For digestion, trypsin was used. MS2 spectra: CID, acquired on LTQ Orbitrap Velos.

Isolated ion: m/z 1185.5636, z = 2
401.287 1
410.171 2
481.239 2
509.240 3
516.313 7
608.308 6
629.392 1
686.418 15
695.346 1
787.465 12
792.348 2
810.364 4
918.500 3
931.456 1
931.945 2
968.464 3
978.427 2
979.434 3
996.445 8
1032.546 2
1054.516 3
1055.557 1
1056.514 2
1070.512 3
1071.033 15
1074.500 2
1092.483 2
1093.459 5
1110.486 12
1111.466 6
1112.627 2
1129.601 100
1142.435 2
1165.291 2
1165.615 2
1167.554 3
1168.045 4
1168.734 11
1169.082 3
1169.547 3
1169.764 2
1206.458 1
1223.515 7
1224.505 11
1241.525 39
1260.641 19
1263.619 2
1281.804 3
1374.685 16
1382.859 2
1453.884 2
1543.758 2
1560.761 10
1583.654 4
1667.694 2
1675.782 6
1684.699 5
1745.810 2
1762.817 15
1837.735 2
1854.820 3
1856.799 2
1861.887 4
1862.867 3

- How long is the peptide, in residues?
  It contains 20 residues.

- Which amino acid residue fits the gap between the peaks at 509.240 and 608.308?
  For a gap of 99.068, the match is valine (V), with residue mass 99.068.

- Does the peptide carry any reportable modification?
  None to report.

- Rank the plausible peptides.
  1. FDFVVSDWNMPNMTGIDLLR (very strong, 99%)

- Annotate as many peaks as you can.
  401.287 = y3, 410.171 = b3, 509.240 = b4, 516.313 = y4, 608.308 = b5, 629.392 = y5, 686.418 = y6, 695.346 = b6, 787.465 = y7, 792.348 = b7-H2O, 810.364 = b7, 918.500 = y8, 931.456 = y16(2+), 978.427 = b8-H2O, 996.445 = b8, 1032.546 = y9, 1054.516 = y18(2+), 1092.483 = b9-H2O, 1093.459 = b9-NH3, 1110.486 = b9, 1129.601 = y10, 1223.515 = b10-H2O, 1224.505 = b10-NH3, 1241.525 = b10, 1260.641 = y11, 1374.685 = y12, 1560.761 = y13, 1583.654 = b13, 1667.694 = b14-NH3, 1675.782 = y14, 1684.699 = b14, 1745.810 = y15-NH3, 1762.817 = y15, 1854.820 = b16, 1861.887 = y16

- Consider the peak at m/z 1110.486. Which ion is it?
  That peak, m/z 1110.486, is b9: the first 9 residues (FDFVVSDWN), charge 1+.

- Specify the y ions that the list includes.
  y3, y4, y5, y6, y7, y8, y9, y10, y11, y12, y13, y14, y15, y16 and y18.

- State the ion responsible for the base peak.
  m/z: 1129.601 | Ion: y10 | Description: the last 10 residues (PNMTGIDLLR), charge 1+

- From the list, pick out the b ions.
  b3, b4, b5, b6, b7, b8, b9, b10, b13, b14 and b16.